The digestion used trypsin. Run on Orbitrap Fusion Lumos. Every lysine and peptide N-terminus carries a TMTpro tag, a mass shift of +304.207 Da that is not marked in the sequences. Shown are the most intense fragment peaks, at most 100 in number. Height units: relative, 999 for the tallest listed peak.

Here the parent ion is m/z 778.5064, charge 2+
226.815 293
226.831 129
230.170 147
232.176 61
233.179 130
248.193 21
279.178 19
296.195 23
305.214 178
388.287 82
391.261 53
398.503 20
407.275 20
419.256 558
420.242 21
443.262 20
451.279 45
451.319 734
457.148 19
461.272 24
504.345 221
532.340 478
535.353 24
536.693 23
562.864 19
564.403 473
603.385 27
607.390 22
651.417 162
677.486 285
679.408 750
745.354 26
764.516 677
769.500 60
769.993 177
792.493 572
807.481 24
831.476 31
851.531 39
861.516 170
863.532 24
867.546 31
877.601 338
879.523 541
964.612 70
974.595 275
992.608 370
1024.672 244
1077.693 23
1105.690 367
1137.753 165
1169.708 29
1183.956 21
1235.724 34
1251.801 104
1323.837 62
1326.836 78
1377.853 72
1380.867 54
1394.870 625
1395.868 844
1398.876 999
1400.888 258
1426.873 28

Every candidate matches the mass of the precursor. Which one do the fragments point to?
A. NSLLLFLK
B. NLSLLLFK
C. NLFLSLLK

It is C, NLFLSLLK. The b and y ions that match come to 6 for A, 6 for B and 14 for C.

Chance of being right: 99%
Assignments:
  305.214 intact tag
  391.261 a1
  419.256 b1
  451.319 y1
  461.272 int. LFLS
  504.345 a2
  532.340 b2
  564.403 y2
  651.417 a3
  677.486 y3
  679.408 b3
  764.516 y4
  769.500 p-H2O++
  769.993 p-NH3++
  792.493 b4
  851.531 a5
  861.516 b5-H2O
  877.601 y5
  879.523 b5
  964.612 a6
  974.595 b6-H2O
  992.608 b6
  1024.672 y6
  1077.693 a7
  1105.690 b7
  1137.753 y7